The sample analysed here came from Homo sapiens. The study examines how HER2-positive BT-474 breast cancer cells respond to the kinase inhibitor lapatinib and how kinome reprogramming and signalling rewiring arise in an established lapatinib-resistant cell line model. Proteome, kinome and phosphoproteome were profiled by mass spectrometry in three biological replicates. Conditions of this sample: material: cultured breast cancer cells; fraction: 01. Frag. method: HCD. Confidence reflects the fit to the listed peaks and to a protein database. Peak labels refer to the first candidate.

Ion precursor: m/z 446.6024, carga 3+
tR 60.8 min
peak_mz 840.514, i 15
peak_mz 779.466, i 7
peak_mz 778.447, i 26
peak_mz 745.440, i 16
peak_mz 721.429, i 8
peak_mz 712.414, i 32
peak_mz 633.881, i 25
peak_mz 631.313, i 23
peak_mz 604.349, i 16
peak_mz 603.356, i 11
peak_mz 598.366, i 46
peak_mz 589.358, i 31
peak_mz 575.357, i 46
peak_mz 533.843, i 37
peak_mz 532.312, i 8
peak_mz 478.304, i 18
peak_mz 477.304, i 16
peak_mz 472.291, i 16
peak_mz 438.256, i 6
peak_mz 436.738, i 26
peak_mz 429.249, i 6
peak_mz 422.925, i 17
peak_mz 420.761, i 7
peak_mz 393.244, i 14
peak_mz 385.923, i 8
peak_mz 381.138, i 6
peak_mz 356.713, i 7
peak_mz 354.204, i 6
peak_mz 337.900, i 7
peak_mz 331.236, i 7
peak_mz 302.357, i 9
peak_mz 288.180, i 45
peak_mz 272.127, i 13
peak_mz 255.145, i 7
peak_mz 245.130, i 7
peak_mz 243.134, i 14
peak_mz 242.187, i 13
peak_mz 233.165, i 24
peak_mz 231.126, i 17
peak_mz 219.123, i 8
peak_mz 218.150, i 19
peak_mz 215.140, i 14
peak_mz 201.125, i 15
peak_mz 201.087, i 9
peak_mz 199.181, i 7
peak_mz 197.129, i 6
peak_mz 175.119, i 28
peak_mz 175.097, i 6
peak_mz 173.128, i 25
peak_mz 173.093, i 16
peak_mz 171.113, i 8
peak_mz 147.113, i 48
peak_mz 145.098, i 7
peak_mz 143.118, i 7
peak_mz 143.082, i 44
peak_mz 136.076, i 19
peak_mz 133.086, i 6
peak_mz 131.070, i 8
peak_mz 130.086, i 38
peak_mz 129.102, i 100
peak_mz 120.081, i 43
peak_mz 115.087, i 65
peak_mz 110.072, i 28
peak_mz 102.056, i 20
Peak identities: 147.11 y1 +K | 218.15 y2 +A | 331.24 y3 +L | 478.30 y4 +F | 575.36 y5 +P | 288.18 y5 2+ | 712.41 y6 +H | 356.71 y6 2+ | 840.51 y7 +K | 420.76 y7 2+ | 477.30 y8 2+ +L | 533.84 y9 2+ +L | 598.37 y10 2+ +E | 633.88 y11 2+ +A | 422.93 y11 3+ | 143.08 b2 +AA | 272.13 b3 +E | 129.10 y1-H2O | 130.09 y1-NH3 | 201.13 y2-NH3 | 589.36 y10-H2O 2+ | 745.44 b7-H2O | 115.09 a2 | 173.09 internal AE-CO | 201.09 internal AE | 215.14 internal EL-CO | 242.19 internal LK | 243.13 internal EL | 245.13 internal PF | 429.25 internal PFLA | 102.06 Imm-E | 110.07 Imm-H | 120.08 Imm-F
Rank 1: AAELLKHPFLAK
Reliability: 99%
Other possibilities: none found
Modified residues: none
Chemical formula: C64H104N16O15
Mass error: -1.0 ppm
Intensity explained: 70%
Bonds covered: 11 of 11
Protein: Serine/threonine-protein kinase PAK 4 (PAK4, O96013)
Position in protein: 563-574
Taxon: Homo sapiens
Observed mass: 1336.785 Da